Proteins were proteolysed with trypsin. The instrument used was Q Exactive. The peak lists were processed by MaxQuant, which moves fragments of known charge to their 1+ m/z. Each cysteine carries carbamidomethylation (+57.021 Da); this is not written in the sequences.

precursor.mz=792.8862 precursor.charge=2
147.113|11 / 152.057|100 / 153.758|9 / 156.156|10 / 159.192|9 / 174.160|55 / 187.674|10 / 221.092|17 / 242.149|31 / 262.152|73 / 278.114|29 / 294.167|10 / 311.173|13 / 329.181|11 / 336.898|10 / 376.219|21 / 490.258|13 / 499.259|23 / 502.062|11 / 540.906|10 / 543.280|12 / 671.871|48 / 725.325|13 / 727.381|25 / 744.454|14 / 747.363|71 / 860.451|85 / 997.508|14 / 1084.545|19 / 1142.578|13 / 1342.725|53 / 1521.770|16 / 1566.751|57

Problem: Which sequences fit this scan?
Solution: (pyro)-QFLESHLEQVESR 0.99

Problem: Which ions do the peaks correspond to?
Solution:
y2 +SR 262.15
y4 +VE 490.26
y6 +EQ 747.36
y7 +L 860.45
y8 +H 997.51
y8(2+) 499.26
y9 +S 1084.55
b6 725.33

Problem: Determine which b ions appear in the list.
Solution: b6.

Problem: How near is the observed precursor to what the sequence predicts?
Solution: m/z calculated: 792.8863. Resulting error: -0.1 ppm.